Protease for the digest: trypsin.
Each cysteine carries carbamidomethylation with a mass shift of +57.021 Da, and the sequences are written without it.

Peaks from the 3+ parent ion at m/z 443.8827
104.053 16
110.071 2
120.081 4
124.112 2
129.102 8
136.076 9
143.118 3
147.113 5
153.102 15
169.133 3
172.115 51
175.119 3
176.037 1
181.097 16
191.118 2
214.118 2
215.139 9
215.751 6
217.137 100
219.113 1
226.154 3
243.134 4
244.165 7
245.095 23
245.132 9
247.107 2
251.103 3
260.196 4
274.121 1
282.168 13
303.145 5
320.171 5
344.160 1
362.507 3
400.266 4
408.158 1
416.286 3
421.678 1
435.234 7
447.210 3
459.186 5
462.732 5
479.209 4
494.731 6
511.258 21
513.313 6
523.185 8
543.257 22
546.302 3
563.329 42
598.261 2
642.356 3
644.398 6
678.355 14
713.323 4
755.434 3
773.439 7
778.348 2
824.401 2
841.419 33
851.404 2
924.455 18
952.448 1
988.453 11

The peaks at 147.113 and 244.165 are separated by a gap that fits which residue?
That is a gap of 97.052, so it matches proline (P) (residue mass 97.053).

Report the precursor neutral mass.
1328.626 Da = 3 × (m/z − 1.00728).

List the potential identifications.
MIPM[Oxidation]YDYRPK
Conf.: almost certain
Next best: nothing close

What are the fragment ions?
* 147.113 = y1
* 244.165 = y2
* 400.266 = y3
* 563.329 = y4
* 282.168 = y4^2
* 678.355 = y5
* 841.419 = y6
* 988.453 = y7
* 494.731 = y7^2
* 543.257 = y8^2
* 362.507 = y8^3
* 245.132 = b2
* 129.102 = y1-H2O
* 226.154 = y2-H2O
* 546.302 = y4-NH3
* 824.401 = y6-NH3
* 924.455 = y7-CH4SO
* 462.732 = y7-CH4SO^2
* 511.258 = y8-CH4SO^2
* 217.137 = a2
* 245.095 = internal PM[Oxidation]
* 320.171 = internal YR
* 408.158 = internal PM[Oxidation]Y
* 523.185 = internal PM[Oxidation]YD
* 598.261 = internal YDYR
* 104.053 = imm. M
* 136.076 = imm. Y